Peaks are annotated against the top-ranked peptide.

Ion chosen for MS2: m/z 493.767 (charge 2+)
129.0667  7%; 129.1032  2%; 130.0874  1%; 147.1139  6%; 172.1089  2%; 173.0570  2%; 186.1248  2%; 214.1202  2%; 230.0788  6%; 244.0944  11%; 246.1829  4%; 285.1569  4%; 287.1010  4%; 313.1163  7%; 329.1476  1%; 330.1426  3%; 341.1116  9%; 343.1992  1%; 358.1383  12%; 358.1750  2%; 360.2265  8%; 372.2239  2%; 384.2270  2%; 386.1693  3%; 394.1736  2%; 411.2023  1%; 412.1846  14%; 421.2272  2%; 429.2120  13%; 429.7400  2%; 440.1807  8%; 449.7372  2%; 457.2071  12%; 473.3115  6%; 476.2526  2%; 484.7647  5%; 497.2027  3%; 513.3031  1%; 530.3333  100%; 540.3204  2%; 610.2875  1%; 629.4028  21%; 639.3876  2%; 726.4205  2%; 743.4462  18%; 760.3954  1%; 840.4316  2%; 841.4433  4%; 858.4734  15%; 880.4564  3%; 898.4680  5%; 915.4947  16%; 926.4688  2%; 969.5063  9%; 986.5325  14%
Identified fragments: 129.0667: b2, 129.1032: y1-18, 130.0874: y1-17, 147.1139: y1, 173.0570: internal GD, 186.1248: internal NV-28, 214.1202: internal NV, 230.0788: internal DN, 244.0944: b3, 246.1829: y2, 285.1569: internal GLN, 287.1010: internal GDN, 329.1476: internal DNV, 330.1426: a4, 341.1116: b4-17, 343.1992: y3-17, 358.1383: b4, 360.2265: y3, 372.2239: y7^2, 384.2270: internal NVGL, 386.1693: internal GDNV, 421.2272: y8-17^2, 429.2120: a5, 429.7400: y8^2, 440.1807: b5-17, 449.7372: y9-17^2, 457.2071: b5, 473.3115: y4, 484.7647: parent-18^2, 497.2027: b6-17, 513.3031: y5-17, 530.3333: y5, 610.2875: b7-17, 629.4028: y6, 726.4205: y7-17, 743.4462: y7, 840.4316: b9, 841.4433: y8-17, 858.4734: y8, 898.4680: y9-17, 915.4947: y9, 986.5325: parent
Best match: AGDNVGLNVK
Probability correct: 99%
Next best: none found
Formula: C41H71N13O15; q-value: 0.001; Source protein: Elongation factor 1 alpha-like protein (C1K9U9); Position in protein: 313-322; Order not fixed by the main ion series: none

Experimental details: Organism: Diplonema papillatum. The digest was prepared with trypsin. Instrument of acquisition: LTQ Orbitrap Elite. Where isotope peaks gave a fragment's charge, it was converted to its singly charged m/z.